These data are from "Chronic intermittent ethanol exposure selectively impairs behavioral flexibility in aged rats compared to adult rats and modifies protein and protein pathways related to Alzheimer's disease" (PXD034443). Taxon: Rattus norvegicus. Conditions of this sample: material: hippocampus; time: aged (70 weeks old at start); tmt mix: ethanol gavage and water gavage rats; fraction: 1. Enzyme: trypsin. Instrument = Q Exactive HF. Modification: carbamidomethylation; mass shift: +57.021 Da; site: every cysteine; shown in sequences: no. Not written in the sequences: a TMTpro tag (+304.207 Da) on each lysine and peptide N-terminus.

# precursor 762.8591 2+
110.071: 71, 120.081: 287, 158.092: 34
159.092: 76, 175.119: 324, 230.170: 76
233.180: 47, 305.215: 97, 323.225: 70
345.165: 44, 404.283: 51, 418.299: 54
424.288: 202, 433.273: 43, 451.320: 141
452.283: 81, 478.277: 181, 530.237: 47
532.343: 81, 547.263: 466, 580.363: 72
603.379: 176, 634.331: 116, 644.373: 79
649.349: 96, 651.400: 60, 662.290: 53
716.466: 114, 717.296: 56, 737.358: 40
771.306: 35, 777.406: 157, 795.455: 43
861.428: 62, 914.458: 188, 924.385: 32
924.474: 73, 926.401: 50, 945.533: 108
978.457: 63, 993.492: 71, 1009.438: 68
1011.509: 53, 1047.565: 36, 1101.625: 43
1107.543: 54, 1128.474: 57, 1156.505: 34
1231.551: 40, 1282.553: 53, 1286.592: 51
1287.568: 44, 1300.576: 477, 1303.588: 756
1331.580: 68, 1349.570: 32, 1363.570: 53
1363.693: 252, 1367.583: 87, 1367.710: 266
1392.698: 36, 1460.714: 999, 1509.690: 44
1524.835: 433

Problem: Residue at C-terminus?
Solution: Arginine, written R.

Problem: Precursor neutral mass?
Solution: It is 1523.704 Da, since (m/z − 1.00728) × 2 gives that value.

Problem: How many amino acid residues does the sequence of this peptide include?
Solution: Residue count: 9.

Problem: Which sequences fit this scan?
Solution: FM(+15.99)YTDWADR, probability 99%

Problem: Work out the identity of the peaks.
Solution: 547.26 y4, 175.12 y1, 120.08 F immonium, 424.29 a1, 914.46 b5-CH4SO, 305.22 whole tag, 452.28 b1, 159.09 W immonium, 1009.44 y8-CH4SO, 978.46 b5, 662.29 y5, 926.40 y7, 530.24 y4-NH3, 158.09 y1-NH3

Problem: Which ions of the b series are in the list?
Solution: b1 and b5.

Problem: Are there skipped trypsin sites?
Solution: None.

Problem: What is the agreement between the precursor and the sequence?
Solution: Error -0.2 ppm vs. calculated m/z 762.8593.

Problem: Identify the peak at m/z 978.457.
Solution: Ion: b5. m/z: 978.457. Corresponds to the first 5 residues (FMYTD), charge 1+.